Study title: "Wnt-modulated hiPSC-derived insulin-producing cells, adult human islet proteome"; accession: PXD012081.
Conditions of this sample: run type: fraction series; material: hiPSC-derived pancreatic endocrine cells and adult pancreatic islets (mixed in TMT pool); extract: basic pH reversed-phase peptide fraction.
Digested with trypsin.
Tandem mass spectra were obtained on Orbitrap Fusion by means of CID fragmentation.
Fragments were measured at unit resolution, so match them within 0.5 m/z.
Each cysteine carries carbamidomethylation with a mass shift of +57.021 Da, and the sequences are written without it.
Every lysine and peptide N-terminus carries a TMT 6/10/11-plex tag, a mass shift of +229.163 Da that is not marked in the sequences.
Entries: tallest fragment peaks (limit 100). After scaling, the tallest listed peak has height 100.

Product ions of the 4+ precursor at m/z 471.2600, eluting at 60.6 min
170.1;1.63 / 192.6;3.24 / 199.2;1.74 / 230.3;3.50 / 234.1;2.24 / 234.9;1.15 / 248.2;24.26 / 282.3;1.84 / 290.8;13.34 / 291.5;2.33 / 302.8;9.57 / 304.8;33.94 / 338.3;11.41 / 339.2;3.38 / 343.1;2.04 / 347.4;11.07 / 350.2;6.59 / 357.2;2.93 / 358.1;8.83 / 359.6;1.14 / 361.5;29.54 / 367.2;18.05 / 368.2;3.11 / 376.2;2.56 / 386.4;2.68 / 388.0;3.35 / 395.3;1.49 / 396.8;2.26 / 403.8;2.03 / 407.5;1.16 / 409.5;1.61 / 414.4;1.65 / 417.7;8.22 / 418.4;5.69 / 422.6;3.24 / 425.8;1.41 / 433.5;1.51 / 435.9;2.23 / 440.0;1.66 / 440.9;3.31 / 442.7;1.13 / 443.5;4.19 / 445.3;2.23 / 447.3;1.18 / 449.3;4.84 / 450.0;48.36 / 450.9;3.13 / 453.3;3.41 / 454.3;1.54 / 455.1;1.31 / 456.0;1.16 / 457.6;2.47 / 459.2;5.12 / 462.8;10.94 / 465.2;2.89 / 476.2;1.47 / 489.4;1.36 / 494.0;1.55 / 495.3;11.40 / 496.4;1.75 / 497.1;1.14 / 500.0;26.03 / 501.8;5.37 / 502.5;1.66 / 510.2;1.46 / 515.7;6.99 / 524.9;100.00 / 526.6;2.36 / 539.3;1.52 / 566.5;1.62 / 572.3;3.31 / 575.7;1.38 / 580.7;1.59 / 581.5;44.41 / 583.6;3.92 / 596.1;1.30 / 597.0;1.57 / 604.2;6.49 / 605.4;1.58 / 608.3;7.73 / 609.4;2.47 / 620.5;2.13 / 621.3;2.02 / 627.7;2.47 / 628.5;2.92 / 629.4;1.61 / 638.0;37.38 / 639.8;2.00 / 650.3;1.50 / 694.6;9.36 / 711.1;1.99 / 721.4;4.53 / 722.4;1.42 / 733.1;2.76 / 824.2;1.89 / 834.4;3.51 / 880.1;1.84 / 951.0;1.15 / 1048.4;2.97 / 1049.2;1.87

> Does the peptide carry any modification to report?
No, none.

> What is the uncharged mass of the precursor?
A neutral mass of 1881.011 Da follows from (m/z − 1.00728) × 4.

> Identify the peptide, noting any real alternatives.
HQLILPAFEHEYR
Confidence: almost certain, 99%

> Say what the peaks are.
248.2 b2 2+, 302.8 y4 2+, 304.8 b3 2+, 338.3 y2, 361.5 b4 2+, 367.2 b1, 368.2 b1 M+1, 417.7 b5 2+, 440.9 y6 2+, 449.3 y3-H2O, 495.3 b2, 496.4 b2 M+1, 500.0 y12-H2O 3+, 501.8 b7 2+, 524.9 y8 2+, 581.5 y9 2+, 604.2 y4, 605.4 y4 M+1, 608.3 b3, 609.4 b3 M+1, 638.0 y10 2+, 694.6 y11 2+, 721.4 b4, 722.4 b4 M+1, 1048.4 y8, 1049.2 y8 M+1